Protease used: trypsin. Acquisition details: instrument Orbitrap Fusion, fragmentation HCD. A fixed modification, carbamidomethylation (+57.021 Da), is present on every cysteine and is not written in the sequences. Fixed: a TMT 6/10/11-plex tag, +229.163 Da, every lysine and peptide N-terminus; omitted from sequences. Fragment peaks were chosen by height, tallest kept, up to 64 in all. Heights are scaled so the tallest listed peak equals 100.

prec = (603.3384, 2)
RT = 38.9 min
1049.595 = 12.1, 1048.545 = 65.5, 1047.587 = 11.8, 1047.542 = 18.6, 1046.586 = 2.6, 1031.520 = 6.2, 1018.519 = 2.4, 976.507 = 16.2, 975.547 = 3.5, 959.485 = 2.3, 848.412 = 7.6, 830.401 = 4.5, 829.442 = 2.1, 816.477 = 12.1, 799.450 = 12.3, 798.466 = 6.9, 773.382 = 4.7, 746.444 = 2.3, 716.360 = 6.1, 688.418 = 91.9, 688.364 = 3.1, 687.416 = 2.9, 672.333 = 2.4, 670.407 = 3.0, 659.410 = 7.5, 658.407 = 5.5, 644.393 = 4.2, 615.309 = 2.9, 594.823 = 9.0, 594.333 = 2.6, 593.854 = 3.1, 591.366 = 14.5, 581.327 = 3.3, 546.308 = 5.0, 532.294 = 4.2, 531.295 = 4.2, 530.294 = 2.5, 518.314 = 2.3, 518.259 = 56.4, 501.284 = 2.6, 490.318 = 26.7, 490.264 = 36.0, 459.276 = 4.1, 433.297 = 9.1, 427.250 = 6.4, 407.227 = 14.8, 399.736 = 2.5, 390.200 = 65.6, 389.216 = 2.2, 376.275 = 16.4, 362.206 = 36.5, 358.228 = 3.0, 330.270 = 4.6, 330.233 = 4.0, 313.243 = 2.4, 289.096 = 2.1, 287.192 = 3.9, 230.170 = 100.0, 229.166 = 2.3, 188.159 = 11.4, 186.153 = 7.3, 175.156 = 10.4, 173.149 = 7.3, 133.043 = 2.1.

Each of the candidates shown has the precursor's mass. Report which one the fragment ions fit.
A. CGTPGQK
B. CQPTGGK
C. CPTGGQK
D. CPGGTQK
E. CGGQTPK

Option B.

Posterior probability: 99%
Peak identities: 133.043: imm(C(cam)), 230.170: cleaved tag, 362.206: a1, 376.275: y1, 390.200: b1, 399.736: y6-H2O++, 433.297: y2, 490.264: a2, 490.318: y3, 518.259: b2, 591.366: y4, 594.333: prec-H2O++, 594.823: prec-NH3++, 615.309: b3, 670.407: y5-H2O, 688.364: a4, 688.418: y5, 716.360: b4, 773.382: b5, 798.466: y6-H2O, 799.450: y6-NH3, 816.477: y6, 830.401: b6